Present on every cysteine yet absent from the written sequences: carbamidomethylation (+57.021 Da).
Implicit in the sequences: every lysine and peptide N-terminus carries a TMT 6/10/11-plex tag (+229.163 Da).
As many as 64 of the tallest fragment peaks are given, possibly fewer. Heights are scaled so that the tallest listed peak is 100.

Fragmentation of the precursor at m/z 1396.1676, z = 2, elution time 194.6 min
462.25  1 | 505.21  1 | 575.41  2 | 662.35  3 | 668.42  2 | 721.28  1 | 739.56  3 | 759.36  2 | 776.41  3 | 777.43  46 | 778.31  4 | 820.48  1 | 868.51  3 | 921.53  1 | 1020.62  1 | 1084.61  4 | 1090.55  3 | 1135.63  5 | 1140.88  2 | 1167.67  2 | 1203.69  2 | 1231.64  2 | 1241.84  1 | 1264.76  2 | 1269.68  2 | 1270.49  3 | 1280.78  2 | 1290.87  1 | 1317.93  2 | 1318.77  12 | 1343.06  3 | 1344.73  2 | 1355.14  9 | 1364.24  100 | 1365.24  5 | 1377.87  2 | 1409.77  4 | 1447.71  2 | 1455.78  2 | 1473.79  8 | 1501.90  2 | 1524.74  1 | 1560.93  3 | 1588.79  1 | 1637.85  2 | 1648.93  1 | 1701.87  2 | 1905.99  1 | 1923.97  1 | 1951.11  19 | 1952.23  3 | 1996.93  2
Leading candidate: MTLSDPSELDELM[+15.9949]SEEAYEK (prob. 99%)
PTMs: oxidation on M13
Matched intensity: 38%
Cleavages seen: 12 of 19
Precursor neutral mass: 2790.321 Da
Assignments: 575.41: b3 | 662.35: b4 | 668.42: y3 | 739.56: y4 | 759.36: b5-H2O | 777.43: b5 | 778.31: b5 isotope | 868.51: y5 | 1084.61: y7 | 1090.55: b8 | 1203.69: b9 | 1231.64: y8 | 1318.77: b10 | 1344.73: y9 | 1447.71: b11 | 1455.78: y10-H2O | 1473.79: y10 | 1560.93: b12 | 1701.87: y12 | 1923.97: b15 | 1996.93: y15-H2O

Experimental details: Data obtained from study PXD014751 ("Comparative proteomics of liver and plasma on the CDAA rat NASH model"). The sample analysed here came from Rattus norvegicus. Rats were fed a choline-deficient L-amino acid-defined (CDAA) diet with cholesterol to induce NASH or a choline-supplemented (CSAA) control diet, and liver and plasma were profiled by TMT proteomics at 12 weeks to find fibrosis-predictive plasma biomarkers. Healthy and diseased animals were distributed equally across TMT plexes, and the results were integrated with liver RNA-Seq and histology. Sample conditions: strain: Han Wistar (RjHan:WI); time: 12 weeks on diet; diet: CDAA and CSAA animals mixed in one TMT plex. The proteins underwent trypsin digestion. For these measurements the instrument was Orbitrap Fusion Lumos and fragmentation was done by CID. Fragment tolerance: 0.5 m/z.